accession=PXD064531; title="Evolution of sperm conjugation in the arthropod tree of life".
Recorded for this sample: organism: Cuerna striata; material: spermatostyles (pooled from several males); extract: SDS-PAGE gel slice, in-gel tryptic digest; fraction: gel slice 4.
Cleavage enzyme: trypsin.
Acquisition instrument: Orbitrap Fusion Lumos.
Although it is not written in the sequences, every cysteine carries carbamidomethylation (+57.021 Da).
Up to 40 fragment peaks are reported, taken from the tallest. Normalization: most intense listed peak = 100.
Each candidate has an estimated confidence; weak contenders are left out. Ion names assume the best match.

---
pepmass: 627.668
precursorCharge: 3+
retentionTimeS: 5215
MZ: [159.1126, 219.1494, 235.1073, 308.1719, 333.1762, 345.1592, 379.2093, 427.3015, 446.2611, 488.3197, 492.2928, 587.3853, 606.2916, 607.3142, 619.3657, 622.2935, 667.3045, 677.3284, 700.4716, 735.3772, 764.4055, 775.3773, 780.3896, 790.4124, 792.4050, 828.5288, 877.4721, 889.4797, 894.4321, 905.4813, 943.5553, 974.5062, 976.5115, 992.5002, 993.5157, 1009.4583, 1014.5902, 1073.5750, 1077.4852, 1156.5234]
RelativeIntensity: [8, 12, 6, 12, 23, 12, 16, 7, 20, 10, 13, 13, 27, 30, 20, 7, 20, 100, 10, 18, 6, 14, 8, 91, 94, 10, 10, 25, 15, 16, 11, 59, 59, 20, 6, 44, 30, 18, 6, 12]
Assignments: y6 677.3284, b8 792.4050, y7 790.4124, b10-H2O 974.5062, y9 976.5115, b6 607.3142, y5 606.2916, y8 889.4797, y3 333.1762, y4 446.2611, b7 735.3772, b11-H2O 1073.5750, b9 905.4813, b4 379.2093, b8-NH3 775.3773, b5 492.2928, b3 308.1719, int(IAC) 345.1592, a8 764.4055
What it could be:
- VAHALDQGLSVIACIGEK - high
Mods: only the fixed ones
Chemical formula: C81H137N23O26S
Share of listed intensity explained: 70%
Bond coverage: 13 of 17
Source protein: Triosephosphate isomerase (g.35302, A0A1B6FCS1)
Stretches of unproven order: V1-H3, G16-K18
Probable co-eluting peptide: VFDNLTDEFR, 2+, precursor 628.30. Ions: y5 667.3045, y6 780.3896, y7 894.4321, y8 1009.4583, y9 1156.5234